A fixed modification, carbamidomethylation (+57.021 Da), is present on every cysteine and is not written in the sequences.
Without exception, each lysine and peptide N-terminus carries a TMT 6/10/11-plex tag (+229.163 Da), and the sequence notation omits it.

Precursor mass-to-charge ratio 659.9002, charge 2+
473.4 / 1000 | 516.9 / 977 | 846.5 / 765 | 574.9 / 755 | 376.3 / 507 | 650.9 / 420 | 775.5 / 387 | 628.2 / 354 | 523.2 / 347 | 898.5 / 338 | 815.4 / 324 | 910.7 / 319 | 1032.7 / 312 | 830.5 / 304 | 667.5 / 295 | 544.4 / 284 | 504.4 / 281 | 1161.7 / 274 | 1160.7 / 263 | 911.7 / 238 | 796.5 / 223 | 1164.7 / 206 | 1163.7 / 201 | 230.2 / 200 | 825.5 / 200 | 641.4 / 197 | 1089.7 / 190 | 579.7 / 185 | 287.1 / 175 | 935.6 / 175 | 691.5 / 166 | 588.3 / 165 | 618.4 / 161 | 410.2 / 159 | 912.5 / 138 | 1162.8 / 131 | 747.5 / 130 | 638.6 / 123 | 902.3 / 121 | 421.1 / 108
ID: GPPFFAPK, 99%
Chemical formula: C60[13C]8H101N11[15N]2O13 | Monoisotopic mass: 1317.7851 Da | Precursor mass error: +0.6 ppm | Explained intensity: 44% | Bonds covered: 6 of 7 | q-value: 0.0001 | Protein match: Regulation of nuclear pre-mRNA domain-containing protein 2 (RPRD2, Q5VT52) | Neutral mass: 1317.786 Da | Stretches of unproven order: P3-F4
Fragment ions:
m/z 287.1: b1
m/z 376.3: y1
m/z 473.4: y2
m/z 516.9: y7^2+
m/z 544.4: y3
m/z 650.9: p-18^2+
m/z 691.5: y4
m/z 747.5: a5
m/z 775.5: b5
m/z 846.5: b6
m/z 935.6: y6
m/z 1032.7: y7

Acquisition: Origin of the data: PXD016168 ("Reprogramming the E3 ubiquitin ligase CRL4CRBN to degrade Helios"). Source organism: Homo sapiens. Sample details: run type: fraction series; strain: Jurkat; material: cells; health: T-cell acute lymphoblastic leukemia cell line; time: 4 hours; tmt channels: vehicle (DMSO) x3, ALV1 1 µM, ALV2 1 µM; fraction: 11. Cleavage enzyme: trypsin. Instrument: Orbitrap Fusion Lumos; fragmentation: CID. Fragment tolerance: 0.5 m/z.